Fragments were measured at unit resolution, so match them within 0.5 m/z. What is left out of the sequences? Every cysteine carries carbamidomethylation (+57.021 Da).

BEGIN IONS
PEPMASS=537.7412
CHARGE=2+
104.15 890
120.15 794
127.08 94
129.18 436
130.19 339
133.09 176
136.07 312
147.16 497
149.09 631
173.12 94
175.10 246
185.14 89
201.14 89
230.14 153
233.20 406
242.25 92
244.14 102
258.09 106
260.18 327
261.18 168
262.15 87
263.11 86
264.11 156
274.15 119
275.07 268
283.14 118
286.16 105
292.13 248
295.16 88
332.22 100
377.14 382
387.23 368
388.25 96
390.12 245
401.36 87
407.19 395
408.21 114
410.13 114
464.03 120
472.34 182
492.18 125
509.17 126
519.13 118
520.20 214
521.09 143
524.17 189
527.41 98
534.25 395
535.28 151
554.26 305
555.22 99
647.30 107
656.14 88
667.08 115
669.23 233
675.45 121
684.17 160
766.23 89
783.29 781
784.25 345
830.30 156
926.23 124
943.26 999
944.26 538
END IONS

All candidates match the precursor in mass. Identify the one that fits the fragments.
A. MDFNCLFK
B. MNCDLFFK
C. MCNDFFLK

C
In terms of matched b and y ions, the counts are 4 for A, 6 for B and 10 for C.

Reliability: 99%
Marked peaks: 147.16 is y1+; 260.18 is y2+; 407.19 is y3+; 554.26 is y4+; 669.23 is y5+; 783.29 is y6+; 943.26 is y7+; 472.34 is y7++; 292.13 is b2+; 129.18 is y1-H2O+; 390.12 is y3-NH3+; 264.11 is a2+; 120.15 is imm(F); 408.21 is y3+ iso1; 555.22 is y4+ iso1; 784.25 is y6+ iso1; 944.26 is y7+ iso1